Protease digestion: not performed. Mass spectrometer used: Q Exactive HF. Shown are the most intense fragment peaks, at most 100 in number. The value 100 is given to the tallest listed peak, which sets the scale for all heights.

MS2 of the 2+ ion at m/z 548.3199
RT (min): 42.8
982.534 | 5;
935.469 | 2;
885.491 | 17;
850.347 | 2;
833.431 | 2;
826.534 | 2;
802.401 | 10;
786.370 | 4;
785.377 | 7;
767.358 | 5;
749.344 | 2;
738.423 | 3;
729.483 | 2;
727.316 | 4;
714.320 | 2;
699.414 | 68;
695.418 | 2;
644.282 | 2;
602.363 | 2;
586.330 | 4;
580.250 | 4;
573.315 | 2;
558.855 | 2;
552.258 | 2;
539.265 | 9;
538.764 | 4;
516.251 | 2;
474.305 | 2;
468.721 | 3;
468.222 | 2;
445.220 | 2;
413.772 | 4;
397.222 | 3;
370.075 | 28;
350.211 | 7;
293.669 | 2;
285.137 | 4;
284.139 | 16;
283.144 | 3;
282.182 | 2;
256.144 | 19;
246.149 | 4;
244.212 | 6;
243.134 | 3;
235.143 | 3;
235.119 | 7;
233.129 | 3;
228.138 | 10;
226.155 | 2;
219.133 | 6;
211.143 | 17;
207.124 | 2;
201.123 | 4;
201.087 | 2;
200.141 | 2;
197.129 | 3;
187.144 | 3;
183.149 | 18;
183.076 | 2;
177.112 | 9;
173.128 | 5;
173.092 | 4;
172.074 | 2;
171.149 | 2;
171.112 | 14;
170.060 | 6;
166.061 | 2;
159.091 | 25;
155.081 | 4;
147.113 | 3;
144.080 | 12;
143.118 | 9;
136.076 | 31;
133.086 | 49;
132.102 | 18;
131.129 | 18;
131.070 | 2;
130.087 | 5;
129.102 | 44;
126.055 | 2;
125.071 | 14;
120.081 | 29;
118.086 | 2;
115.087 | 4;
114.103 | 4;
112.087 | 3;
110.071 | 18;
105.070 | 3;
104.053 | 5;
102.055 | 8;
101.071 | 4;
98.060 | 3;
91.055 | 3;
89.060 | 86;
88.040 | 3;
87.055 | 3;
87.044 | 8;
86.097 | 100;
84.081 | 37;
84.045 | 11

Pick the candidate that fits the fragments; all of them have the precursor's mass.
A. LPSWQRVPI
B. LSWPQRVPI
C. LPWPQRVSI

Choose C, LPWPQRVSI. b and y ions that find a matching peak: 4 for A, 3 for B and 10 for C.

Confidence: confident, 99%
Annotation: y1 = 132.102, y2 = 219.133, y4 = 474.305, y5 = 602.363, y6 = 699.414, y6^2 = 350.211, y7 = 885.491, y8 = 982.534, b2 = 211.143, b3 = 397.222, y2-18 = 201.123, a2 = 183.149, immonium Q-17 = 84.045, immonium L/I = 86.097, immonium Q = 101.071, immonium R-17 = 112.087, immonium W = 159.091